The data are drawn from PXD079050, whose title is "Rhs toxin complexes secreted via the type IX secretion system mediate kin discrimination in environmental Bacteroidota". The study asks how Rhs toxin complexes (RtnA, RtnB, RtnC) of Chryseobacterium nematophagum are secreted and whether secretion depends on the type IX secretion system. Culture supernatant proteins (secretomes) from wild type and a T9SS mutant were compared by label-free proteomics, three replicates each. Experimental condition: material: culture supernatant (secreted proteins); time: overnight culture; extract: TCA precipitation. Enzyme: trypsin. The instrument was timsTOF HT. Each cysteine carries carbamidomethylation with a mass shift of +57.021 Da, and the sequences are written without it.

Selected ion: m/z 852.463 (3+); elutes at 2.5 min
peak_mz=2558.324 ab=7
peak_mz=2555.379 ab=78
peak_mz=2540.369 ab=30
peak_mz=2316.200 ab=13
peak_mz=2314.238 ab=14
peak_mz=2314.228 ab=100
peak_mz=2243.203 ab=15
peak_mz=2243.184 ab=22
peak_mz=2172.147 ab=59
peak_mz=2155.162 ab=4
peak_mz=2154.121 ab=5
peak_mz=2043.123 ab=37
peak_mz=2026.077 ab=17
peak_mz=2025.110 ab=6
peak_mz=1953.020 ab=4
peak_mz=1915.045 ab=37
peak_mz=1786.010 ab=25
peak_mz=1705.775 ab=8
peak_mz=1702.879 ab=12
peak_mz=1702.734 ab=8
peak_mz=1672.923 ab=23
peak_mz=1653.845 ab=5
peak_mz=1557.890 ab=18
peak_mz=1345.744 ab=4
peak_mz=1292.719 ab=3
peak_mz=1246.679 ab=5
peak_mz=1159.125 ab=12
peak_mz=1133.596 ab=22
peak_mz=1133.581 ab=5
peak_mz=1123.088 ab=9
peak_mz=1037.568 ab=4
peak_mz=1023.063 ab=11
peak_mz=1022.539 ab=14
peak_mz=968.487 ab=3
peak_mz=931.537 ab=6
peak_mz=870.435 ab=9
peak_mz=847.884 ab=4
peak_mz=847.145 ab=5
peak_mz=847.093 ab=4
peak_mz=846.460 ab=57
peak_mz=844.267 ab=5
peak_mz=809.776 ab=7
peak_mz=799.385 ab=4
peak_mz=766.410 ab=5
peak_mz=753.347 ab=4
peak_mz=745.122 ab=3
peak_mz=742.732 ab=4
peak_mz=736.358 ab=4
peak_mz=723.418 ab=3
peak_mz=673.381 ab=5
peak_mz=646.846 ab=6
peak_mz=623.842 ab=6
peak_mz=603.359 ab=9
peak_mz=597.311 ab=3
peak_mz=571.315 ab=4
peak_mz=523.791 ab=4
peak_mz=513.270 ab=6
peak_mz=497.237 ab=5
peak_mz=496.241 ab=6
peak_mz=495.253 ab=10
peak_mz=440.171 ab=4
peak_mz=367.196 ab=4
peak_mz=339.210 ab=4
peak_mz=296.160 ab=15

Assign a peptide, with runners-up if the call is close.
QIAAEQELDLVVISDKAEPFIAR - 0.99

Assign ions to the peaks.
296.160 (b3-NH3) | 367.196 (b4-NH3) | 495.253 (b5-H2O) | 496.241 (b5-NH3) | 513.270 (b5) | 523.791 (y9(2+)) | 603.359 (y5) | 623.842 (y11(2+)) | 673.381 (y12(2+)) | 753.347 (b7-NH3) | 809.776 (y22(3+)) | 846.460 (p-H2O(3+)) | 931.537 (y8) | 968.487 (b18-NH3(2+)) | 1133.596 (y10) | 1246.679 (y11) | 1345.744 (y12) | 1557.890 (y14) | 1672.923 (y15) | 1786.010 (y16) | 1915.045 (y17) | 1953.020 (b18) | 2025.110 (y18-H2O) | 2026.077 (y18-NH3) | 2043.123 (y18) | 2154.121 (y19-H2O) | 2155.162 (y19-NH3) | 2172.147 (y19) | 2243.184 (y20) | 2314.228 (y21) | 2555.379 (p)